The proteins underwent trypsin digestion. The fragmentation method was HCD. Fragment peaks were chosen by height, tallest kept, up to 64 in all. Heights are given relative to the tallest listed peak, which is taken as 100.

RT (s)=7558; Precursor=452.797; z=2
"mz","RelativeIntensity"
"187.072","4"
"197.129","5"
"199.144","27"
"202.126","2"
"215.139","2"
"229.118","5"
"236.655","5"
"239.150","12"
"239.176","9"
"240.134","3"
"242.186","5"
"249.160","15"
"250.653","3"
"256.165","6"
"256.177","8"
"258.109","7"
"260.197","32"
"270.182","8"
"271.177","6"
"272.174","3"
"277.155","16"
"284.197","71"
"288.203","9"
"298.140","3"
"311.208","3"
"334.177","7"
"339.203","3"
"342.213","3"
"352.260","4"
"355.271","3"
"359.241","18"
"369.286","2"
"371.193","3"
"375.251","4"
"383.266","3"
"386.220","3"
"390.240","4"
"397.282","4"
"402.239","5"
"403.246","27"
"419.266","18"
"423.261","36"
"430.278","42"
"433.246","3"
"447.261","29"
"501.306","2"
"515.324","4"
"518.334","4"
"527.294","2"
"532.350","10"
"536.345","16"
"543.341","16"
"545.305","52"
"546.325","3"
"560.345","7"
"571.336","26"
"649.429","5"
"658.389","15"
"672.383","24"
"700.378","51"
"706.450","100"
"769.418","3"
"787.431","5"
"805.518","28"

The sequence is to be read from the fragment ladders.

Given a precursor m/z of 452.797 and a charge of 2+, the neutral mass equals 903.579 Da.

y series, C-terminal end first, starting from the mass of water plus a proton (19.018):
y2 260.197: +241.179 = a mass that would fit K + L/I
y3 423.261: +163.064 = Y
y4 536.345: +113.084 = L/I
y5 649.429: +113.084 = L/I
y6 706.450: +57.021 = G
y7 805.518: +99.068 = V
End of the y ladder to MH+: 99.07 = V

From a start of one proton (1.007), the b ions read from the N-terminal end:
b2 199.144: +198.137 = a mass that would fit V + V
b3 256.165: +57.021 = G

Result: VVGLLY[gap 241.179], incomplete where a mass is shown. L is written for L/I.

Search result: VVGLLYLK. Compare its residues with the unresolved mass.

LK accounts for the 241.179 gap (calc. 241.179).
The peptide's calculated mass is 903.579 Da.

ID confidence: high, 99%
Identified fragments: 199.14: b2, 242.19: y2-H2O, 256.17: b3, 260.20: y2, 270.18: VGL internal, 284.20: GLL internal, 383.27: VGLL internal, 390.24: LLY internal, 423.26: y3, 447.26: GLLY internal, 518.33: y4-H2O, 536.35: y4, 649.43: y5, 706.45: y6, 805.52: y7
Likely also present: VRFPAELDAAIR/3 at m/z 453.26, with 256.18: b2, 288.20: y2, 359.24: y3, 403.25: b3, 430.28: y4, 545.31: y5, 571.34: b5, 658.39: y6, 700.38: b6, 787.43: y7